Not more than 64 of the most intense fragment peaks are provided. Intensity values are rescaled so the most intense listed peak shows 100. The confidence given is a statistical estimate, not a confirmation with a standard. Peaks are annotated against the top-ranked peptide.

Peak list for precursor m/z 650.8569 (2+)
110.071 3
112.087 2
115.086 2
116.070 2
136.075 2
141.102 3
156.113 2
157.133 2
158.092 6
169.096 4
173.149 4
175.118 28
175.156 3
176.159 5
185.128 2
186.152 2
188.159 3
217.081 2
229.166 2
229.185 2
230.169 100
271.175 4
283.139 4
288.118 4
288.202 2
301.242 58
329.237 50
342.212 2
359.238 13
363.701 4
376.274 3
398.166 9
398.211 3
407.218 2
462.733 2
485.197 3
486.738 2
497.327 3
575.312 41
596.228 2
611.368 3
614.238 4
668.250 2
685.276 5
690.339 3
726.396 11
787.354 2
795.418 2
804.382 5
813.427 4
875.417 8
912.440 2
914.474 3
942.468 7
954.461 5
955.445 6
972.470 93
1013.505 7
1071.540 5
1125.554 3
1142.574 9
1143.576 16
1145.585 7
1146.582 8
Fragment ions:
230.17 → cleaved tag
972.47 → y9
301.24 → a1
329.24 → b1
575.31 → y5
175.12 → y1
359.24 → y3
726.40 → b5
398.17 → internal PAND
875.42 → y8
942.47 → b7
1013.51 → b8
955.45 → y9-NH3
158.09 → y1-NH3
954.46 → y9-H2O
804.38 → y7
288.12 → internal SEA
271.18 → y2-NH3
283.14 → internal PAN
614.24 → internal PANDSE
813.43 → b6
169.10 → internal PA
611.37 → b4
485.20 → internal PANDS
690.34 → y6
497.33 → b3
141.10 → internal PA-CO
914.47 → a7
795.42 → b6-H2O
342.21 → y3-NH3
486.74 → y9²⁺
157.13 → internal AL-CO
112.09 → imm. R-NH3
787.35 → y7-NH3
288.20 → y2
217.08 → internal SE
185.13 → internal AL
Call: (tmt)-VPANDSEALR
Assignment confidence: 0.99
PTMs: a TMT 6/10/11-plex tag on the N-terminus | Monoisotopic mass: 1299.6986 Da | Bonds covered: 9 of 9 | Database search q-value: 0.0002 | Protein: Guanosine nucleotide diphosphate dissociation inhibitor (CHLRE_09g388467v5, A8J146) | Position in protein: 118-127 | Taxon: Chlamydomonas reinhardtii | Measured neutral mass: 1299.699 Da | Order not fixed by the main ion series: none

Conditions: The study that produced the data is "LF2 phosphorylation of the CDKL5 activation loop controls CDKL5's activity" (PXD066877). The sample was taken from Chlamydomonas reinhardtii. Conditions of this sample: method: TMT 6-plex, Q Exactive Plus. Proteolysis was carried out with trypsin. Frag. method: HCD.